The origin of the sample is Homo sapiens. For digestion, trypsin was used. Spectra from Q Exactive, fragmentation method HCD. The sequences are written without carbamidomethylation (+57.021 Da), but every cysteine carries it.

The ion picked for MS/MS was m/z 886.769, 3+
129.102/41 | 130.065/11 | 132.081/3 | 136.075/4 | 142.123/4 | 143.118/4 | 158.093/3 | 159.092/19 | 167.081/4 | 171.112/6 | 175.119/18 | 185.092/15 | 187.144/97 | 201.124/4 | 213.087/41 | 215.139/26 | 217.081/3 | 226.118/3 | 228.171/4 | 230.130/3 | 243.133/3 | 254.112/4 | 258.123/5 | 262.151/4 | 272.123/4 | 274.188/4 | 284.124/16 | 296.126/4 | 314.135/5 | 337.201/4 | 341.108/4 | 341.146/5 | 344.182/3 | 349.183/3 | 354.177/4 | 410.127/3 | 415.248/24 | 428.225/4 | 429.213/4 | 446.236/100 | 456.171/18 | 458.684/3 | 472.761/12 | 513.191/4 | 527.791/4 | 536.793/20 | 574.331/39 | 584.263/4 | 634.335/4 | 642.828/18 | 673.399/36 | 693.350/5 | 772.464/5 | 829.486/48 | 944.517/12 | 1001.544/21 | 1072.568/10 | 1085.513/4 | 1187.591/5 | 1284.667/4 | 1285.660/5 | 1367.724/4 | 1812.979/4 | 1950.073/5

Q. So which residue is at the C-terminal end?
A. R, that is, arginine.

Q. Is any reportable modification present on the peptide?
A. No, nothing to report.

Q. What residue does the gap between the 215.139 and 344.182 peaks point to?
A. The step is 129.043; glutamate (E) has residue mass 129.043 and matches it.

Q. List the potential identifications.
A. TLEDNSEKWAVTPDAGDGVVKPSSR (very strong, 99%)

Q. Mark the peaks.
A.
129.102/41 n/a | 130.065/11 n/a | 132.081/3 n/a | 136.075/4 n/a | 142.123/4 n/a | 143.118/4 internal AV-CO | 158.093/3 y1-NH3 | 159.092/19 immonium W | 167.081/4 internal PS-H2O | 171.112/6 internal AV | 175.119/18 y1 | 185.092/15 internal PS | 187.144/97 a2 | 201.124/4 internal VT | 213.087/41 internal PD | 215.139/26 b2 | 217.081/3 internal SE | 226.118/3 n/a | 228.171/4 internal VK | 230.130/3 internal WA-CO | 243.133/3 internal LE | 254.112/4 n/a | 258.123/5 internal WA | 262.151/4 y2 | 272.123/4 internal DGV | 274.188/4 n/a | 284.124/16 internal PDA | 296.126/4 internal TPD-H2O | 314.135/5 internal TPD | 337.201/4 y6++ | 341.108/4 n/a | 341.146/5 internal PDAG | 344.182/3 b3 | 349.183/3 y3 | 354.177/4 n/a | 410.127/3 n/a | 415.248/24 y8++ | 428.225/4 y4-H2O | 429.213/4 y4-NH3 | 446.236/100 y4 | 456.171/18 internal PDAGD | 458.684/3 n/a | 472.761/12 y9++ | 513.191/4 internal PDAGDG | 527.791/4 y11-H2O++ | 536.793/20 y11++ | 574.331/39 y5 | 584.263/4 n/a | 634.335/4 n/a | 642.828/18 y13++ | 673.399/36 y6 | 693.350/5 y14++ | 772.464/5 y7 | 829.486/48 y8 | 944.517/12 y9 | 1001.544/21 y10 | 1072.568/10 y11 | 1085.513/4 n/a | 1187.591/5 y12 | 1284.667/4 y13 | 1285.660/5 y13 M+1 | 1367.724/4 n/a | 1812.979/4 n/a | 1950.073/5 n/a

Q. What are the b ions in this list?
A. b2 and b3.

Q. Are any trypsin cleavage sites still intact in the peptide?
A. n = 1; after K8.